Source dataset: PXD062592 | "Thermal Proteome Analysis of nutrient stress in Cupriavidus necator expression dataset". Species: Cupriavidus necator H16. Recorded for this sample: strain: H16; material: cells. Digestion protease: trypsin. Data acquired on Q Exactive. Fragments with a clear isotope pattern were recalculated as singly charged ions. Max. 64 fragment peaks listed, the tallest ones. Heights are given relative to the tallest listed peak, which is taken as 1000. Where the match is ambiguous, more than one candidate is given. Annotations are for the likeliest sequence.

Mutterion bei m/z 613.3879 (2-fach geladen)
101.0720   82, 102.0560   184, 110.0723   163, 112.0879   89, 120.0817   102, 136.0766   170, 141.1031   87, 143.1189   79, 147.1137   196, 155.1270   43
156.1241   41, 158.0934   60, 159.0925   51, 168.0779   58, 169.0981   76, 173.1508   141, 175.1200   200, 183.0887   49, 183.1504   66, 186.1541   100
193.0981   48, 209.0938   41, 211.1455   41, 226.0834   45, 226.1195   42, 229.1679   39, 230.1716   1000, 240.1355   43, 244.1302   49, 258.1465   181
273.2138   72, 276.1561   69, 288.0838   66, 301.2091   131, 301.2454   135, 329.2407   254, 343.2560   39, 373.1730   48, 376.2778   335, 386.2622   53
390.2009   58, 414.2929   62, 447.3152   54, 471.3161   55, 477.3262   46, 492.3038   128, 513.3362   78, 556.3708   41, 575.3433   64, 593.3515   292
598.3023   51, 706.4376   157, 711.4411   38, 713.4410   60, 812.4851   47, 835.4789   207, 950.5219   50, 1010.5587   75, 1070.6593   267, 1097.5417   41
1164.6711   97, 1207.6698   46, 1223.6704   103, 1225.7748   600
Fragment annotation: 376.28 = y_1 +K[+229.1629]; 513.34 = y_2 +H; 812.49 = y_5 +GLE; 301.21 = b_1 +[+229.1629]-A; 414.29 = b_2 +L; 471.32 = b_3 +G; 713.44 = b_5 +LE; 273.21 = a_1; 1225.77 = parent; 102.06 = immonium E; 110.07 = immonium H; 230.17 = tag ion
Sequence: [+229.1629]-ALGLEHK[+229.1629] (confidence 0.60); none of these (confidence 0.40)